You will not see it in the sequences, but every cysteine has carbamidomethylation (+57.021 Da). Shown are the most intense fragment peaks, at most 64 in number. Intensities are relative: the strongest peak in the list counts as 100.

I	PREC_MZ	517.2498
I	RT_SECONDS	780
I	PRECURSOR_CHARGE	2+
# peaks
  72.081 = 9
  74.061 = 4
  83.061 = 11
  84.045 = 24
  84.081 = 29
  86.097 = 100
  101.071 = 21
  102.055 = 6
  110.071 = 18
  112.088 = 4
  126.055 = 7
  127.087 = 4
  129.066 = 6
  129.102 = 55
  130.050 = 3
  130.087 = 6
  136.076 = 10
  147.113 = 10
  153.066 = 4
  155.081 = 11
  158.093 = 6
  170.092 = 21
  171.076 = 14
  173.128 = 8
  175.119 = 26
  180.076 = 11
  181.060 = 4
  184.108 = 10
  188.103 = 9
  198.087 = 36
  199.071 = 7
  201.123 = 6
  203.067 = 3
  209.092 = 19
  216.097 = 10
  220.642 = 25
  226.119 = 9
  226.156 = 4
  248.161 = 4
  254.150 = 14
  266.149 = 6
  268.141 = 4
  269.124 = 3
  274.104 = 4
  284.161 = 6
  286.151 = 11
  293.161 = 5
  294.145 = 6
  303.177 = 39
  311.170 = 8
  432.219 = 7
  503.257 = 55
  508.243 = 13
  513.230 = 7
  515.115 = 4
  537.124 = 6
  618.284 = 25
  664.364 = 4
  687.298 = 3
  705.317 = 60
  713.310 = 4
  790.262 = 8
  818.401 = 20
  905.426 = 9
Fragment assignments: {"y(1) +R": 175.119, "y(2) +Q": 303.177, "y(3) +E": 432.219, "y(4) +A": 503.257, "y(5) +D": 618.284, "y(6) +S": 705.317, "y(7) +I": 818.401, "y(8) +S": 905.426, "b(2) +QS": 216.097, "y(1)-NH3": 158.093, "y(2)-NH3": 286.151, "b(2)-H2O": 198.087, "b(2)-NH3": 199.071, "b(3)-H2O": 311.170, "b(5)-H2O": 513.230, "b(7)-H2O": 713.310, "a(1)": 101.071, "a(2)": 188.103, "precursor-H2O^2": 508.243, "SI-CO internal": 173.128, "SI internal": 201.123, "SD internal": 203.067, "SDA internal": 274.104, "immonium E-H2O": 84.045, "immonium L/I": 86.097, "immonium E": 102.055, "immonium R-NH3": 112.088}
Putative IDs:
1) QSISDAEQR (0.99)
Precursor mass error: +1.4 ppm | Backbone bonds with an ion: 8 of 8 | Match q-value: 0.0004 | Protein: Keratin, type II cytoskeletal 1 (KRT1, P04264) | Residues: 424-432 | Taxon: Homo sapiens | Neutral mass: 1032.485 Da | Cleavage: one end was not made by the enzyme | Residues whose order the peaks leave open: none

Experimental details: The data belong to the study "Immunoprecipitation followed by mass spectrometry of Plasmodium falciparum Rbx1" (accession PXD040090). Organism: Plasmodium falciparum 3D7. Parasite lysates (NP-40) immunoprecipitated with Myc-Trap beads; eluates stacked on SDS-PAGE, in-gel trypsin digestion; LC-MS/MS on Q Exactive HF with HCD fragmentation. Recorded for this sample: treatment: Myc-Trap immunoprecipitation; extract: anti-Myc immunoprecipitate eluate. The digestion used trypsin. Spectra from Q Exactive HF, fragmentation method HCD.